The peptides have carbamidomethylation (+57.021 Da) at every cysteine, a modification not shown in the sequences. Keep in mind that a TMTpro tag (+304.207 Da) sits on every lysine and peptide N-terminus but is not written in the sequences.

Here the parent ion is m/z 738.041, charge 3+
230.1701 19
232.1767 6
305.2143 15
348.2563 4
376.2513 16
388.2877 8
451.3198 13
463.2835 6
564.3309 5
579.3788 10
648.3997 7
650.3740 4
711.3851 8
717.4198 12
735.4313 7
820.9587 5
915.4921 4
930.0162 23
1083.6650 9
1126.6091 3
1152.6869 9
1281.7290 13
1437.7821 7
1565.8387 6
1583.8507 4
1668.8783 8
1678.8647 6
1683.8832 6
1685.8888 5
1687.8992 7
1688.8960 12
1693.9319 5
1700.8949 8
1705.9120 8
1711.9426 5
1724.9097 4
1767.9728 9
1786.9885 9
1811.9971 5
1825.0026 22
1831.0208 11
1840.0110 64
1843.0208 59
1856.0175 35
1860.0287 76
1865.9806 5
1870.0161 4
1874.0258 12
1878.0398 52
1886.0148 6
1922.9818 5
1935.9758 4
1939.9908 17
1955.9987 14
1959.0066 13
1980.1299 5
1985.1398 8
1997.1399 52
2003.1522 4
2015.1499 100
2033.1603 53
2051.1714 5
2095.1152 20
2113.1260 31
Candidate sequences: {"ASTSKS[+79.9663]ESS[+79.9663]QK": 0.35, "ASTSKSES[+79.9663]S[+79.9663]QK": 0.35, "ASTSKS[+79.9663]ES[+79.9663]SQK": 0.15}
The doubt is over which residue is modified.
Source protein: Small ribosomal subunit protein eS6 (Rps6, P62754); Protein's organism: Mus musculus; Observed mass: 2211.101 Da
Matched peaks, taking the likeliest candidate: 376.2513 -> b1, 305.2143 -> cleaved tag, 1281.7290 -> b7-H3PO4, 451.3198 -> y1, 579.3788 -> y2, 1083.6650 -> b5, 1152.6869 -> b6-H3PO4, 735.4313 -> y4-H3PO4, 648.3997 -> y3-H3PO4, 463.2835 -> b2, 564.3309 -> b3, 348.2563 -> a1

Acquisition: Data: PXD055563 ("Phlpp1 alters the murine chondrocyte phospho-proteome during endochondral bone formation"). This one is from Mus musculus. Digested with trypsin. Instrument used: Orbitrap Fusion Lumos.